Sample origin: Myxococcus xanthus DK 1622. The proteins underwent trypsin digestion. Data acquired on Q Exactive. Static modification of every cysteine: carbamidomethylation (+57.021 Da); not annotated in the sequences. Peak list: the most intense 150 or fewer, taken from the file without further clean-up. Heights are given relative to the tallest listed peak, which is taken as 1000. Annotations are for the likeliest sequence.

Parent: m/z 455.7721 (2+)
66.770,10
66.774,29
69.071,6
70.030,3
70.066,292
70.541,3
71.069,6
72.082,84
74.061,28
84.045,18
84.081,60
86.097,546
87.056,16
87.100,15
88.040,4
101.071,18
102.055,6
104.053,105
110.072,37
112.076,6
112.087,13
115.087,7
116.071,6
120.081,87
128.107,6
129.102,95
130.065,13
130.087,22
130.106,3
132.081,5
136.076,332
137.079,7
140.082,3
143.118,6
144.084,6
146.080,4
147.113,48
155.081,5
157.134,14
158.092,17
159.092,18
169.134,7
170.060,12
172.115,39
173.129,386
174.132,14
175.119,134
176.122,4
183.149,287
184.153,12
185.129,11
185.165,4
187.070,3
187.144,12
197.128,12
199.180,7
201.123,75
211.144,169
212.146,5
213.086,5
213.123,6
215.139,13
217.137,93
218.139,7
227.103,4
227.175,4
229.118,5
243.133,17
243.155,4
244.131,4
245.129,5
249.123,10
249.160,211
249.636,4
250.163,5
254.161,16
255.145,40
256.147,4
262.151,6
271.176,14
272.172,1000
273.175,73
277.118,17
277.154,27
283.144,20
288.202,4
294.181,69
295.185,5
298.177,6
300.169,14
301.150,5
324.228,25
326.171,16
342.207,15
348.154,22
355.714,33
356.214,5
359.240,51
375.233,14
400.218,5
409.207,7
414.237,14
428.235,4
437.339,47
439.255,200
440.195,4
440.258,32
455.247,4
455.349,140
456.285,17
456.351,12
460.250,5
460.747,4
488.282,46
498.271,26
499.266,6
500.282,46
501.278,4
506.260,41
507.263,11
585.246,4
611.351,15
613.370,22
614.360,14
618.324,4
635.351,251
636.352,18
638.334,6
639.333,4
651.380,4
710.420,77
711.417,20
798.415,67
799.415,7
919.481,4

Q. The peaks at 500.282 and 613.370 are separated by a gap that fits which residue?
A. Peak-to-peak difference 113.088; matches leucine or isoleucine (L/I), residue mass 113.084.

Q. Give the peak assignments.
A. 175.119 is y1, 272.172 is y2, 500.282 is y4, 613.370 is y5, 710.420 is y6, 355.714 is y6(2+), 201.123 is b2, 298.177 is b3, 158.092 is y1-NH3, 254.161 is y2-H2O, 255.145 is y2-NH3, 173.129 is a2, 183.149 is int(LP-CO), 199.180 is int(IL-CO), 211.144 is int(LP), 213.086 is int(DP), 227.175 is int(IL), 229.118 is int(LD), 324.228 is int(LPI), 326.171 is int(LDP), 439.255 is int(PILD), 70.066 is imm P, 86.097 is imm L/I, 88.040 is imm D, 112.087 is imm R-NH3, 71.069 is imm P isotope, 87.100 is imm L/I isotope, 174.132 is a2 isotope, 176.122 is y1 isotope, 184.153 is int(LP-CO) isotope, 212.146 is int(LP) isotope, 256.147 is y2-NH3 isotope, 273.175 is y2 isotope, 356.214 is y6(2+) isotope, 440.258 is int(PILD) isotope, 711.417 is y6 isotope

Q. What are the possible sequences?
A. {"SLPILDPR": "high, 99%"}
Probably co-isolated: LYFEAIR, charge 2, m/z 456.25; its peaks: 277.154 is b2, 288.202 is y2, 359.240 is y3, 488.282 is y4, 635.351 is y5, 798.415 is y6